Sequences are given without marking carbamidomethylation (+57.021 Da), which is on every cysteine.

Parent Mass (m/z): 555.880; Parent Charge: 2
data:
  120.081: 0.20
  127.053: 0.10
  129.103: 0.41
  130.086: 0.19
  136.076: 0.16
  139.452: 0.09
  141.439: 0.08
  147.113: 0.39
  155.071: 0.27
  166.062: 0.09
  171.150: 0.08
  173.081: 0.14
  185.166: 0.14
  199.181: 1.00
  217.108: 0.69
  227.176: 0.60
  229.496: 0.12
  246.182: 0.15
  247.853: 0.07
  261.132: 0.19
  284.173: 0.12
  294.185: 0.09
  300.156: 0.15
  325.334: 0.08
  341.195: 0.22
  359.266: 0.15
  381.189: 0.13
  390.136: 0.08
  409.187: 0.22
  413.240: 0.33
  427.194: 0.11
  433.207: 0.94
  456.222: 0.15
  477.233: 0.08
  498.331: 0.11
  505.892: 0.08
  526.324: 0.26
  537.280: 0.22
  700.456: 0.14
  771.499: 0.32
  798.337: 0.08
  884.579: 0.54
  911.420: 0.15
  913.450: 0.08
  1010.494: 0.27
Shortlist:
  LLLADLIIVK 0.99
Mods: none; Backbone bonds with an ion: 7 of 9; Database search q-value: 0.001; Measured neutral mass: 1109.745 Da; Residues the ladder does not order: none
Peak identities:
| m/z | ion |
|---|---|
| 147.113 | y1 +K |
| 246.182 | y2 +V |
| 359.266 | y3 +I |
| 700.456 | y6 +DLI |
| 771.499 | y7 +A |
| 884.579 | y8 +L |
| 227.176 | b2 +LL |
| 526.324 | b5 +LAD |
| 129.103 | y1-H2O |
| 130.086 | y1-NH3 |
| 199.181 | a2 |
| 498.331 | a5 |
| 300.156 | LAD internal |
| 413.240 | LLAD internal |

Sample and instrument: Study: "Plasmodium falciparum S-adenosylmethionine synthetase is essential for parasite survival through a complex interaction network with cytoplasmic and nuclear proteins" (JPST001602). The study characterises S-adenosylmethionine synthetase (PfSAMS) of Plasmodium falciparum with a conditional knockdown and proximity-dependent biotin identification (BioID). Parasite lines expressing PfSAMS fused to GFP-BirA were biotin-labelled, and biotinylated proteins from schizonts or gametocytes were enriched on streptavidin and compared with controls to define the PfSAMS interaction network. Experimental condition: organism: Plasmodium falciparum; strain: NF54; extract: streptavidin pull-down of biotinylated proteins; method: nanoLC-MS/MS Orbitrap Exploris 480 DDA positive mode. Protease: trypsin. The experiment used HCD for fragmentation.